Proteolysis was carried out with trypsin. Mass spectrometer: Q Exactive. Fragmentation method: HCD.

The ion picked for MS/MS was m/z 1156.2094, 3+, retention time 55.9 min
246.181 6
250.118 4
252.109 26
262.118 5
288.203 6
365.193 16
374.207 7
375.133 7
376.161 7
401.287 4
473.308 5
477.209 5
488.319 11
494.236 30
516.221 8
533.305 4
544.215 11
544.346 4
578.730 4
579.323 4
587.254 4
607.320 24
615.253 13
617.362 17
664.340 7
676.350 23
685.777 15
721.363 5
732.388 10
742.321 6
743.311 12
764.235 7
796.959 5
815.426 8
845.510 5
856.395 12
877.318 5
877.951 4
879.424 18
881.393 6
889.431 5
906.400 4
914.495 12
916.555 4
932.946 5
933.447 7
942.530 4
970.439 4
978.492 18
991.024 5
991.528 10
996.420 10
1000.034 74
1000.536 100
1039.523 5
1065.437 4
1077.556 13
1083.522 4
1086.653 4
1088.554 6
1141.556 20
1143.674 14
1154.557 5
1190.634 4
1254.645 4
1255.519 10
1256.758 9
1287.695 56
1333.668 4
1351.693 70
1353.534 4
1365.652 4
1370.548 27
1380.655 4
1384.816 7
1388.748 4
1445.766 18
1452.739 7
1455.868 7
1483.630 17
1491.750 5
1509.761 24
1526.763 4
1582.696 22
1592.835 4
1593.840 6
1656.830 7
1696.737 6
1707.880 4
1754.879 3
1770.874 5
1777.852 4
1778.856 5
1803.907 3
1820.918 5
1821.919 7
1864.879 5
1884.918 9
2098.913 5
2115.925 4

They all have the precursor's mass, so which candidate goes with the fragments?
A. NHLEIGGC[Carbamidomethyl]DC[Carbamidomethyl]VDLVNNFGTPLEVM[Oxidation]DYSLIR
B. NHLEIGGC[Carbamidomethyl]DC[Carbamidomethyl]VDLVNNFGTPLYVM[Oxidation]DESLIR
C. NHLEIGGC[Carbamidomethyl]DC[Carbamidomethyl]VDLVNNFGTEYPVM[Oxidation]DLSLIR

Answer B: NHLEIGGC[Carbamidomethyl]DC[Carbamidomethyl]VDLVNNFGTPLYVM[Oxidation]DESLIR.

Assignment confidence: 99%
Fragment assignments: b2 252.109 | int(NF) 262.118 | y2 288.203 | b3 365.193 | int(PLY) 374.207 | int(DC[Carbamidomethyl]V) 375.133 | int(NNF) 376.161 | y3 401.287 | b4-NH3 477.209 | y4 488.319 | b4 494.236 | b10^2+ 578.730 | a5 579.323 | b5 607.320 | y5 617.362 | b6 664.340 | y11^2+ 676.350 | b12^2+ 685.777 | b7 721.363 | y6 732.388 | b13^2+ 742.321 | y7-CH4SO 815.426 | y7 879.424 | b8 881.393 | y8-CH4SO 914.495 | y8 978.492 | b9 996.420 | y9-CH4SO 1077.556 | y9 1141.556 | y10-CH4SO 1190.634 | y10 1254.645 | b11 1255.519 | y11-CH4SO 1287.695 | y11 1351.693 | b12 1370.548 | y12-CH4SO 1388.748 | y13-CH4SO 1445.766 | y12 1452.739 | b13 1483.630 | y13-H2O 1491.750 | y13 1509.761 | b14 1582.696 | y14-CH4SO 1592.835 | y14-CH4SO M+1 1593.840 | y14 1656.830 | b15 1696.737 | y15 1770.874 | y16-CH4SO 1820.918 | y16-CH4SO M+1 1821.919 | y16 1884.918 | b19-NH3 2098.913 | b19 2115.925